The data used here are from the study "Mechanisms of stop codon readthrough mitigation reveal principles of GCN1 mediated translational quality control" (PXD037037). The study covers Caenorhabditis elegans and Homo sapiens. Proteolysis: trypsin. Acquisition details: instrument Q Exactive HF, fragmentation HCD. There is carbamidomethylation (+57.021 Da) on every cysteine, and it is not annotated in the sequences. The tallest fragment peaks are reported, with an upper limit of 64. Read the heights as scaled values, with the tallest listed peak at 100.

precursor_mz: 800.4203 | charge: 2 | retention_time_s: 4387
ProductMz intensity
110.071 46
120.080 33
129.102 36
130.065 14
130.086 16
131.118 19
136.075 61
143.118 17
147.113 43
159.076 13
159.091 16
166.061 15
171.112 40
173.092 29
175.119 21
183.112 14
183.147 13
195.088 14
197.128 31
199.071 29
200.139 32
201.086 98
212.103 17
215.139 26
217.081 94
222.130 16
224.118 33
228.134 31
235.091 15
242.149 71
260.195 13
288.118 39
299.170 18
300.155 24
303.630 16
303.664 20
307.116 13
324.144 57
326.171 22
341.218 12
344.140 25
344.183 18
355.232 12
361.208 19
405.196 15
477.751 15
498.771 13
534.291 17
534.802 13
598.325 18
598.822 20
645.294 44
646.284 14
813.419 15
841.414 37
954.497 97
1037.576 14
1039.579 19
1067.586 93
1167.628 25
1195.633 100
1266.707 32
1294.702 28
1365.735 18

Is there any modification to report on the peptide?
No.

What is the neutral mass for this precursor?
1598.826 Da, i.e. (m/z − 1.00728) × 2.

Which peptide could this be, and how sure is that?
ASGDSARPVLLQVAES, 0.99

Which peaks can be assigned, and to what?
159.076 [b2] | 217.081 [y2-H2O] | 235.091 [y2] | 288.118 [y3-H2O] | 299.170 [int QVA] | 300.155 [int VAE] | 341.218 [int LQV] | 355.232 [int LLQ] | 405.196 [y4] | 477.751 [b10++] | 534.291 [b11++] | 598.325 [b12++] | 598.822 [b12++ M+1] | 645.294 [b7] | 813.419 [a9] | 841.414 [b9] | 954.497 [b10] | 1039.579 [a11] | 1067.586 [b11] | 1195.633 [b12] | 1266.707 [a13] | 1294.702 [b13] | 1365.735 [b14]

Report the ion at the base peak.
It is b12 at m/z 1195.633: the first 12 residues (ASGDSARPVLLQ), charge 1+.

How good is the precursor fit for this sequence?
Referenced to the computed m/z of 800.4205, the error is -0.2 ppm.

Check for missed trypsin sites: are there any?
There are none.

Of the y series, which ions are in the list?
y2 and y4.